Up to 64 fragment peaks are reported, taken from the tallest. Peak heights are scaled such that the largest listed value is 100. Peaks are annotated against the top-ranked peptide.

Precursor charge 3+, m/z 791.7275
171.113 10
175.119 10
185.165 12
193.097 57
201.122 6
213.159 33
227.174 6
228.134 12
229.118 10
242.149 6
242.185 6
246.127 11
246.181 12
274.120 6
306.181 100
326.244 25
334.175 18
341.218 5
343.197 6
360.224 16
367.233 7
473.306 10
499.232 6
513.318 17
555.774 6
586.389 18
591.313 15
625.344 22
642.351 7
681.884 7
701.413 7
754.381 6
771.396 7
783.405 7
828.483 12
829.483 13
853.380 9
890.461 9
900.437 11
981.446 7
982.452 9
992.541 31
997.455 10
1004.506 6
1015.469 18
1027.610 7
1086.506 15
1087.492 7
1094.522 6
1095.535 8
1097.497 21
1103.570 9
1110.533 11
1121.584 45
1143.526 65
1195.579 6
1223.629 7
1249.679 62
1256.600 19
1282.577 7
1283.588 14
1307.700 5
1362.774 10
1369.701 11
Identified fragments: none made
ID: unidentified
Neutral mass: 2372.161 Da

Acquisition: In terms of species, the sample is from Homo sapiens. Sample details: material: medulla oblongata; clinical group: normal. Proteolytic enzyme: trypsin. The measurements used Q Exactive HF as the mass spectrometer and HCD for fragmentation.